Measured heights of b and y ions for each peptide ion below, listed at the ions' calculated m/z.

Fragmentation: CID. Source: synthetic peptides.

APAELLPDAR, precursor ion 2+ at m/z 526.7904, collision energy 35
169.097 5 b2
175.119 5 y1
240.134 5 b3
246.156 26 y2
361.183 2 y3
369.177 19 b4
442.745 4 y8^2+
458.236 100 y4
482.261 32 b5
491.272 44 y9^2+
571.320 62 y5
595.345 50 b6
684.404 46 y6
807.425 23 b8
813.446 18 y7
878.462 4 b9
884.484 24 y8

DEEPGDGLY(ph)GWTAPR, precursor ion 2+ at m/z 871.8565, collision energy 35
272.172 3 y2
343.209 4 y3
374.119 2 b3
444.257 4 y4
471.172 1 b4
528.194 3 b5
608.263 1 y10^2+
630.336 1 y5
636.774 3 y11^2+
643.221 5 b6
685.300 100 y12^2+
687.357 8 y6
700.242 1 b7
749.822 9 y13^2+
813.326 5 b8
814.343 4 y14^2+
930.387 8 y7
1043.471 2 y8
1056.356 3 b9
1100.492 11 y9
1113.377 2 b10
1215.519 1 y10
1272.541 2 y11
1299.457 4 b11
1369.594 4 y12
1400.504 3 b12
1471.541 6 b13
1568.594 1 b14

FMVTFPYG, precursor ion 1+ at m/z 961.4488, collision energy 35
336.155 27 y3
378.185 24 b3
479.232 7 b4
483.224 26 y4
584.271 13 y5
626.301 100 b5
683.340 6 y6
723.353 10 b6
886.417 12 b7

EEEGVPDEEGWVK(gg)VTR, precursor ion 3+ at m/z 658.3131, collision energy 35
480.275 1 y7^2+
544.225 2 b5
715.357 100 y11^2+
764.891 2 y12^2+
793.402 2 y13^2+
857.923 4 y14^2+

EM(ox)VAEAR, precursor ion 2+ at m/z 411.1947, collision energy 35
175.119 9 y1
246.156 100 y2
273.156 4 y5^2+
277.085 6 b2
375.199 55 y3
376.154 18 b3
446.236 61 y4
447.191 14 b4
545.304 42 y5
576.233 5 b5

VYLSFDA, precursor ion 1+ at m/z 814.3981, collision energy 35
263.139 12 b2
352.150 8 y3
376.223 21 b3
439.182 20 y4
463.255 84 b4
552.266 52 y5
610.324 89 b5
715.330 13 y6
725.350 100 b6

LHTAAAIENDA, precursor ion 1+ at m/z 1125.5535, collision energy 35
352.198 1 b3
423.235 2 b4
448.167 3 y4
494.272 12 b5
561.251 3 y5
565.309 38 b6
632.289 5 y6
678.393 77 b7
703.326 8 y7
774.363 10 y8
807.436 68 b8
875.411 15 y9
921.479 43 b9
1012.469 4 y10
1036.506 100 b10

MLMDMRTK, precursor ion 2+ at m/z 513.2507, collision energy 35
147.113 2 y1
245.132 26 b2
248.160 2 y2
268.155 2 y4^2+
325.668 2 y5^2+
376.172 6 b3
389.674 2 b6^2+
391.188 39 y6^2+
404.262 8 y3
440.198 6 b7^2+
447.730 41 y7^2+
491.199 52 b4
535.302 39 y4
622.240 4 b5
650.329 44 y5
778.341 4 b6
781.370 100 y6
879.389 9 b7
894.454 13 y7

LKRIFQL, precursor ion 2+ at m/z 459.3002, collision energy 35
132.102 2 y1
242.186 16 b2
260.160 6 y2
329.724 1 b5^2+
338.711 6 y5^2+
393.753 51 b6^2+
398.287 10 b3
402.758 100 y6^2+
407.229 4 y3
511.371 11 b4
520.313 1 y4
658.440 27 b5
676.414 25 y5
786.498 11 b6
804.509 6 y6

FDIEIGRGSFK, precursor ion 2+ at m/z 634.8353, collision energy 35
263.103 5 b2
294.181 3 y2
376.187 5 b3
381.213 1 y3
382.724 12 y7^2+
438.235 7 y4
447.246 6 y8^2+
488.248 2 b9^2+
503.788 100 y9^2+
505.229 12 b4
561.301 9 y10^2+
561.783 4 b10^2+
594.336 3 y5
618.313 7 b5
651.357 22 y6
764.441 26 y7
831.436 3 b7
888.457 1 b8
893.484 18 y8
975.489 6 b9
1006.568 6 y9
1121.595 2 y10
1122.558 10 b10

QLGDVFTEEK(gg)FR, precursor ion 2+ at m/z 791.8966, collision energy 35
242.150 2 b2
299.171 1 b3
322.187 20 y2
414.198 5 b4
462.233 1 y6^2+
513.267 11 b5
535.767 6 y7^2+
564.325 31 y3
585.301 34 y8^2+
631.307 2 b10^2+
642.815 32 y9^2+
660.335 9 b6
671.325 21 y10^2+
693.368 41 y4
704.841 2 b11^2+
727.867 12 y11^2+
761.383 13 b7
822.410 38 y5
890.425 5 b8
923.458 89 y6
1019.468 3 b9
1070.526 100 y7
1169.595 17 y8
1261.606 4 b10
1284.622 4 y9
1341.643 19 y10
1408.674 4 b11